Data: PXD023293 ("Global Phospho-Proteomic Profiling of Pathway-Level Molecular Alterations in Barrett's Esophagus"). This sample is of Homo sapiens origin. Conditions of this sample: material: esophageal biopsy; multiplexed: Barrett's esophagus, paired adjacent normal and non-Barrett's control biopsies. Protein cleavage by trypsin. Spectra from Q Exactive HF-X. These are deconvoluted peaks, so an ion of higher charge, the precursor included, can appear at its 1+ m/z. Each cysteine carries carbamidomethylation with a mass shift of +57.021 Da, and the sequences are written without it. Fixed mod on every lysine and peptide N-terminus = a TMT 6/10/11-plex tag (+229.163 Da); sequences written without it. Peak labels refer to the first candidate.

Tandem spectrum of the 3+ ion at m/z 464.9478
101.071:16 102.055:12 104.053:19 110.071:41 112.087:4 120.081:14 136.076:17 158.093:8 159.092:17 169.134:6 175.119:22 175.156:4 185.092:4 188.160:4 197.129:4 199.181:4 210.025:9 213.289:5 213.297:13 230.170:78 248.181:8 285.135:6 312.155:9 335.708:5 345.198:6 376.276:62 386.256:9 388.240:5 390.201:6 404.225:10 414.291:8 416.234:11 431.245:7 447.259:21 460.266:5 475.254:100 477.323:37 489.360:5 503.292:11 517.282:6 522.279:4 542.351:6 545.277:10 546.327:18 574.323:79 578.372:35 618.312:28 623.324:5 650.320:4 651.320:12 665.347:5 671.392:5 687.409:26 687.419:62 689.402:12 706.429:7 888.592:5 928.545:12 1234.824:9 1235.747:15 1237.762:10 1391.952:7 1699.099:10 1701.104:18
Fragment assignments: 376.276 (y1), 477.323 (y2), 578.372 (y3), 706.429 (y4), 475.254 (b2), 574.323 (b3), 687.409 (b4), 689.402 (y4-17), 447.259 (a2), 546.327 (a3), 101.071 (immonium Q), 104.053 (immonium M), 230.170 (tag ion)
Top candidate: NMVLQTTK 0.99
Mods: only the fixed ones
Elemental formula: C55[13C]8H111N13[15N]2O17S
Intensity explained: 49%
Bond coverage: 6 of 7
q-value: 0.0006
Neutral mass: 1391.822 Da